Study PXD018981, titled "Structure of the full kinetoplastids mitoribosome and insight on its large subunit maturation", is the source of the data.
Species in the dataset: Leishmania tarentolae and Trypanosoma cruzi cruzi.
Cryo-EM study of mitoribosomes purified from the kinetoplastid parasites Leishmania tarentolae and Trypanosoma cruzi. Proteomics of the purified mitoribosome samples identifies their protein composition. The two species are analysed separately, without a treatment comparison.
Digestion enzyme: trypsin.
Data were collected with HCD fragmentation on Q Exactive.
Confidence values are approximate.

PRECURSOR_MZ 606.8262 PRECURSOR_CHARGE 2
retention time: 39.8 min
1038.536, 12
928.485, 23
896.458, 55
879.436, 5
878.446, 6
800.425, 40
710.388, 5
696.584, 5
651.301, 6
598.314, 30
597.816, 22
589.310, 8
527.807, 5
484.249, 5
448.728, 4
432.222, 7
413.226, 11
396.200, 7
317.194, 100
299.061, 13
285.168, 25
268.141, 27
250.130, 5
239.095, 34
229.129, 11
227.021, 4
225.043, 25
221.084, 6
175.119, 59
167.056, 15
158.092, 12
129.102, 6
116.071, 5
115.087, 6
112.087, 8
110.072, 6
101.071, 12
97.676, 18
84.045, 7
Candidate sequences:
1. QRQPSLADAAR 99%
PTMs: none | Molecular formula: C49H85N19O17 | Calculated mass: 1211.6371 Da | Share of listed intensity explained: 75% | Backbone bonds with an ion: 7 of 10 | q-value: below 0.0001
Interpreted peaks:
1038.536, 12 b10
928.485, 23 y9
896.458, 55 b8
879.436, 5 b8-NH3
878.446, 6 b8-H2O
800.425, 40 y8
710.388, 5 b6
696.584, 5 none
651.301, 6 none
598.314, 30 precursor-NH3²⁺
597.816, 22 precursor-H2O²⁺
589.310, 8 none
527.807, 5 none
484.249, 5 b9²⁺
448.728, 4 b8²⁺
432.222, 7 y4
413.226, 11 b3
396.200, 7 b3-NH3
317.194, 100 y3
299.061, 13 none
285.168, 25 b2
268.141, 27 b2-NH3
250.130, 5 none
239.095, 34 none
229.129, 11 y2-NH3
227.021, 4 none
225.043, 25 none
221.084, 6 none
175.119, 59 y1
167.056, 15 none
158.092, 12 y1-NH3
129.102, 6 none
116.071, 5 none
115.087, 6 none
112.087, 8 immonium R-NH3
110.072, 6 none
101.071, 12 a1
97.676, 18 none
84.045, 7 immonium Q-NH3